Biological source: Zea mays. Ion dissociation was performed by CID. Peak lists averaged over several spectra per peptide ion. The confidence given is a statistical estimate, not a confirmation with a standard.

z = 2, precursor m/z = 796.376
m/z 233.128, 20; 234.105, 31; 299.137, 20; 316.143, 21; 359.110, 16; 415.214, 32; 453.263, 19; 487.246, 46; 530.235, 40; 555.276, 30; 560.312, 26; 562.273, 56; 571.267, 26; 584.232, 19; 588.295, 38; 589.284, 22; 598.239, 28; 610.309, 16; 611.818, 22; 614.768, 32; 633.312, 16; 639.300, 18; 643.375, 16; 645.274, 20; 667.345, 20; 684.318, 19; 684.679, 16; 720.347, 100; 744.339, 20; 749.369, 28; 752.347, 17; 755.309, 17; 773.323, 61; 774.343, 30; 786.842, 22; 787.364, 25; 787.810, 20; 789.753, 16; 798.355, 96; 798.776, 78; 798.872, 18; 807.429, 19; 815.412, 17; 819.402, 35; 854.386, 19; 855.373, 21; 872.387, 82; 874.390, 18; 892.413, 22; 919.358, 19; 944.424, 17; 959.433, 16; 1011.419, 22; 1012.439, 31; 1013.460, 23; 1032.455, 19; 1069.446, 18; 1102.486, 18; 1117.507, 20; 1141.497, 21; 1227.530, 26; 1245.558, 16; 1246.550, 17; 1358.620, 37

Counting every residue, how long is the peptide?
Residue count: 15.

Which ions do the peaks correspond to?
{"y2": 234.105, "b3": 316.143, "int. DDQ": 359.110, "b4": 415.214, "b5": 530.235, "y5": 562.273, "y6": 633.312, "b6": 645.274, "y7": 720.347, "b7-18": 755.309, "b7": 773.323, "precursor-18^2": 787.364, "y8": 819.402, "b8-18": 854.386, "b8-17": 855.373, "b8": 872.387, "b9": 959.433, "b10-18": 1012.439, "b10-17": 1013.460, "b11": 1117.507, "b12-18": 1227.530, "b12": 1245.558, "b12 13C": 1246.550, "b13": 1358.620}

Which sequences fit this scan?
DSLVDDQVSASQITN - near certain, 99%

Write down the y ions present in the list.
y2, y5, y6, y7 and y8.